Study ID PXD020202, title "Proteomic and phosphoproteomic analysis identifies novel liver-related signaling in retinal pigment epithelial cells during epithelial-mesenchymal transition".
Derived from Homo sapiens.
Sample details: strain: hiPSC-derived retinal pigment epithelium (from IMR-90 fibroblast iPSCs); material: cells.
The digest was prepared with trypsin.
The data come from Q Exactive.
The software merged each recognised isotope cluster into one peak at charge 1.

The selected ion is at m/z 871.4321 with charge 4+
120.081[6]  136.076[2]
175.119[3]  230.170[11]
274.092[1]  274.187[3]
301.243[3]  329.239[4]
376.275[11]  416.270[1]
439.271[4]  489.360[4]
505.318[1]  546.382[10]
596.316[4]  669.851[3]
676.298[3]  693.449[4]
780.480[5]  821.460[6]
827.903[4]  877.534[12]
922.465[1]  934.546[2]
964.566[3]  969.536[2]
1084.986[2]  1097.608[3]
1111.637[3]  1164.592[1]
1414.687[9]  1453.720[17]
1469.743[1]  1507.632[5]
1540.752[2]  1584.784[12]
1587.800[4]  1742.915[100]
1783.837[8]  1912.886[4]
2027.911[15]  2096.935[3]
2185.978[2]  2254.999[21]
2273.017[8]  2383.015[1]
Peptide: [TMT6plex]-SEDDSAK[TMT6plex]FDSNEEDSASVFSPSFGLK[TMT6plex] (prob. 0.99)
PTMs: a TMT 6/10/11-plex tag on the N-terminus, a TMT 6/10/11-plex tag on K7 and a TMT 6/10/11-plex tag on K26; Molecular formula: C143[13C]12H235N32[15N]3O55; Precursor mass error: +0.3 ppm; Explained intensity: 50%; Cleavages seen: 19 of 25; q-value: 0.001; Protein match: DNA topoisomerase 2-beta (TOP2B, Q02880); Organism: Homo sapiens; Observed mass: 3481.699 Da
Fragment ions: y1 +K[TMT6plex] = 376.275, y2 +L = 489.360, y3 +G = 546.382, y4 +F = 693.449, y5 +S = 780.480, y6 +P = 877.534, y6++ = 439.271, y7 +S = 964.566, y8 +F = 1111.637, b4 = 676.298, b7++ +SAK[TMT6plex] = 596.316, b8++ +F = 669.851, b9 +D = 1453.720, b10 +S = 1540.752, b11++ +N = 827.903, b12 +E = 1783.837, b13 +E = 1912.886, b14 +D = 2027.911, b16 +SA = 2185.978, b17 +S = 2273.017, b15-H2O = 2096.935, b16-NH3++ = 1084.986, b17-H2O = 2254.999, F immonium = 120.081, intact tag = 230.170